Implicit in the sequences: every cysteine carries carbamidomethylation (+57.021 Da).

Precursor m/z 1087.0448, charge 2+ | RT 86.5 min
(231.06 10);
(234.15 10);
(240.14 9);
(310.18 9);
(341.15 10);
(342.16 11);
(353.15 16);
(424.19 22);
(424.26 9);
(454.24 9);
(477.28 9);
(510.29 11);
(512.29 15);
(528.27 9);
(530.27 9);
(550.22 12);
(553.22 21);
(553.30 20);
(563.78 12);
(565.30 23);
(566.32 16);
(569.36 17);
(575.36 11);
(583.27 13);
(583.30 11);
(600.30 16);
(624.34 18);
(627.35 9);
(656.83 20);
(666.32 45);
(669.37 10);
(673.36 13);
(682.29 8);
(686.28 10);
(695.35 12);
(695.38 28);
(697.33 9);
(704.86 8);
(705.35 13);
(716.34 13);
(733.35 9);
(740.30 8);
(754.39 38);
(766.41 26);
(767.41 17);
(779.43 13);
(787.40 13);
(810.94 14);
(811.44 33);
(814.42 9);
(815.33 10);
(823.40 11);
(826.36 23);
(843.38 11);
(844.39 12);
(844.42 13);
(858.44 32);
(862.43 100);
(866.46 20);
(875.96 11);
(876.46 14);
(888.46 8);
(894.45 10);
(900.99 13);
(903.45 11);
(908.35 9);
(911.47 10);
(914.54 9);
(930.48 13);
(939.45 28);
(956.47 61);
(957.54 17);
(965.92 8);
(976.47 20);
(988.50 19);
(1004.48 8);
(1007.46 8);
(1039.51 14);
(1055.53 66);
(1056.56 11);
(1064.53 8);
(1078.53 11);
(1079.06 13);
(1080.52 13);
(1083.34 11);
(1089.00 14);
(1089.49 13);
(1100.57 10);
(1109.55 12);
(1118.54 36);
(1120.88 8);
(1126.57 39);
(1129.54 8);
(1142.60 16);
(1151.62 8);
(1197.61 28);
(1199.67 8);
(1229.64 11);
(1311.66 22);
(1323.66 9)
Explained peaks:
m/z 341.15: b3-NH3
m/z 353.15: y3
m/z 424.19: y4
m/z 510.29: internal-PVLEA
m/z 553.22: y5
m/z 583.27: b5-NH3
m/z 600.30: b5
m/z 666.32: y6
m/z 697.33: b6-H2O
m/z 826.36: b7-NH3
m/z 843.38: b7
m/z 844.39: b7 13C
m/z 844.42: y8-H2O
m/z 862.43: y8
m/z 939.45: b8-NH3
m/z 956.47: b8
m/z 976.47: y9
m/z 1055.53: b9
m/z 1078.53: prec-NH3^2
m/z 1109.55: b10-NH3
m/z 1118.54: y11
m/z 1126.57: b10
m/z 1197.61: b11
m/z 1311.66: b12
Suggested sequence: QQTLEDQIVAANPVLEAYGN - almost certain
Modifications: none
Elemental formula: C94H149N25O34
Theoretical neutral mass: 2172.0699 Da
Precursor mass error: +2.4 ppm
Measured neutral mass: 2172.075 Da
Termini: one end was not made by the enzyme

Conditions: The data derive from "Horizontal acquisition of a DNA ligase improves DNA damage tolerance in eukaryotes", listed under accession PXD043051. Organism: Adineta vaga. Proteolysis was carried out with trypsin. Recorded on timsTOF Pro.